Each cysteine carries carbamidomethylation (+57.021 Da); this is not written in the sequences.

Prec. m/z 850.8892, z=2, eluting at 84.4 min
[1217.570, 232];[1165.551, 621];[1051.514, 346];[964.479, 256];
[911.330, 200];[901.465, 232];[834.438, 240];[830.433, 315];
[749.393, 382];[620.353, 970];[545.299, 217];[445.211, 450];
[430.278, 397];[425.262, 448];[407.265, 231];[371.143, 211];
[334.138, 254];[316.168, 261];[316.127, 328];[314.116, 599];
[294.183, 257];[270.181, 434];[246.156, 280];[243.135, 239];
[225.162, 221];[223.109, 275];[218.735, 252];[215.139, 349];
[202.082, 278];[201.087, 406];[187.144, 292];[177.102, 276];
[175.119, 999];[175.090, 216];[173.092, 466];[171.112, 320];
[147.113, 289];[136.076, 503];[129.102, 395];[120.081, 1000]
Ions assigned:
- 175.119: y(1) +R
- 246.156: y(2) +A
- 620.353: y(6)
- 749.393: y(7) +E
- 964.479: y(9) +NT
- 1051.514: y(10) +S
- 1165.551: y(11) +N
- 201.087: b(2) +EA
- 314.116: b(3)-H2O
- 173.092: a(2)
- 202.082: int NS
- 316.127: int NSN
- 120.081: immonium F
Plausible peptides:
#1 EAMGFNSNTEGGFLAR (99%)
Modifications: none
Calculated mass: 1699.7624 Da
Share of listed intensity explained: 46%
Bonds covered: 8 of 15
Source protein: tRNA modification GTPase MnmE (mnmE, B4F0U0)
Protein's organism: Proteus mirabilis
Precursor neutral mass: 1699.764 Da
Order taken from the database: E1-A2, M3-F5, N8-T9, G11-L14

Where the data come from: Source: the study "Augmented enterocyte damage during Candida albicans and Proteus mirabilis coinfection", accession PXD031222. Species listed for the study: Candida albicans and Proteus mirabilis HI4320. Sample conditions: strain: HI4320; medium: KBM cell culture medium; treatment: none (unconditioned medium); time: 5 h. Cleaved with trypsin. MS instrument: Q Exactive HF.